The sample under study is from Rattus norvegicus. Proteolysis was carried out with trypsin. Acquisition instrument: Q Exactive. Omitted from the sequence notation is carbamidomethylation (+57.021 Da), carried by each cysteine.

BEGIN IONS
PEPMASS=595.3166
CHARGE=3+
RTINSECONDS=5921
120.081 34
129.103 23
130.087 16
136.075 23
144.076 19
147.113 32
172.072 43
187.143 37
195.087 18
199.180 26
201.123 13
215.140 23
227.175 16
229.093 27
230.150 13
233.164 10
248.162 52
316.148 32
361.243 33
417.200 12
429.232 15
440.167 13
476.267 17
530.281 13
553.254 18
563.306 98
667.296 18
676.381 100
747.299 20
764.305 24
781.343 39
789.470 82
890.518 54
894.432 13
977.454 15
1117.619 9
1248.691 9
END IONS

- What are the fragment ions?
  147.113  y1 +K
248.162  y2 +T
361.243  y3 +L
476.267  y4 +D
563.306  y5 +S
676.381  y6 +L
789.470  y7 +L
890.518  y8 +T
1248.691  y11 +MNI
172.072  b2 +NG
229.093  b3 +G
667.296  b7
781.343  b8 +N
894.432  b9 +I
129.103  y1-H2O
130.087  y1-NH3
230.150  y2-H2O
764.305  b8-NH3
977.454  b10-H2O
144.076  a2
187.143  int. IT-CO
195.087  int. GH
199.180  int. LL-CO
201.123  int. LS
215.140  int. IT
227.175  int. LL
316.148  int. LSD
417.200  int. SDLT
429.232  int. LLSD

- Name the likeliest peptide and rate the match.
  NGGLGHMNITLLSDLTK 0.99